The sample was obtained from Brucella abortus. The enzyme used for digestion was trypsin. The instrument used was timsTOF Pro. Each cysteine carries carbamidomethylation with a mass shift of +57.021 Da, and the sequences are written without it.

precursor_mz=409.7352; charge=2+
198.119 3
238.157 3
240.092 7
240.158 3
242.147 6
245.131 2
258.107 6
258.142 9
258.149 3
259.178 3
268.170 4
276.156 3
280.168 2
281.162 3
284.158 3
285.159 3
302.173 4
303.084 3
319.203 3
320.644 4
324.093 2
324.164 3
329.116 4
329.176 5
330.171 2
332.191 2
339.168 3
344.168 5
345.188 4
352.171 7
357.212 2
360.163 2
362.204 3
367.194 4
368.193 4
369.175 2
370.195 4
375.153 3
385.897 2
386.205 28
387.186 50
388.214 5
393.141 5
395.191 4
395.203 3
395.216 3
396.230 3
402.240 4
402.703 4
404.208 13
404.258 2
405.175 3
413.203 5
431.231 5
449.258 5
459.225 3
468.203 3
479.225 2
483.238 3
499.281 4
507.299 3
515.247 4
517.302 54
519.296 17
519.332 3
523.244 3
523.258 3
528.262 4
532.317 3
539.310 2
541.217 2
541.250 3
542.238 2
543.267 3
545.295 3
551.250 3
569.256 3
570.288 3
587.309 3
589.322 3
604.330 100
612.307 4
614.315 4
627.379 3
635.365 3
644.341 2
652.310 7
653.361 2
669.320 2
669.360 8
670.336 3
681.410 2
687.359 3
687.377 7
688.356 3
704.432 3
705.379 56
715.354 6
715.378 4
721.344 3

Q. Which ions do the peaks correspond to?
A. 258.107 is internal QE | 258.142 is y2-H2O | 276.156 is y2 | 284.158 is b3-H2O | 302.173 is b3 | 386.205 is y3-H2O | 387.186 is y3-NH3 | 404.208 is y3 | 499.281 is y4-H2O | 517.302 is y4 | 587.309 is y5-NH3 | 604.330 is y5 | 687.359 is y6-H2O | 688.356 is y6-NH3 | 705.379 is y6

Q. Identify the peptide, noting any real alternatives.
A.
* LTSLQEK 98%

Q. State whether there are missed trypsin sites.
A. The peptide contains none.

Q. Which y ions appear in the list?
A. y2, y3, y4, y5 and y6.

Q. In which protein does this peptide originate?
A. Phage-related protein (BruAb1_1862, Q57B10), residues 257 to 263.